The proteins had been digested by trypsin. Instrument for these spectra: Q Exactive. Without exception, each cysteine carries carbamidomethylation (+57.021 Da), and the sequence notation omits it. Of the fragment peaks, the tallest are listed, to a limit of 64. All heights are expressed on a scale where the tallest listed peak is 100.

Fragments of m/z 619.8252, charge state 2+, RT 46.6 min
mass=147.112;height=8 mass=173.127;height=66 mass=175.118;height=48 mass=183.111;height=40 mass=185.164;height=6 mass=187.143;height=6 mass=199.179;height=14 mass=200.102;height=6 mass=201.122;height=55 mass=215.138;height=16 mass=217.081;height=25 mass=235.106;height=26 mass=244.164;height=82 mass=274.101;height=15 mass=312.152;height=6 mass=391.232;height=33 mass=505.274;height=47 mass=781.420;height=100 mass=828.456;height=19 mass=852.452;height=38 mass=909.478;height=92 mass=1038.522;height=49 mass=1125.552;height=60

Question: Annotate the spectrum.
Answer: y1 = 147.112 | y2 = 244.164 | y3 = 391.232 | y4 = 505.274 | y6 = 781.420 | y7 = 852.452 | y8 = 909.478 | y9 = 1038.522 | y10 = 1125.552 | b2 = 201.122 | b2-H2O = 183.111 | b3-H2O = 312.152 | a2 = 173.127 | internal SE = 217.081 | internal AY = 235.106 | internal SEG = 274.101

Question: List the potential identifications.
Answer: LSEGAYINFPK
Confidence: almost certain, 99%

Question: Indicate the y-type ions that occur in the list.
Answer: y1, y2, y3, y4, y6, y7, y8, y9 and y10.

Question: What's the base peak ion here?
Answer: At m/z 781.420: y6, corresponding to the last 6 residues (YINFPK), charge 1+.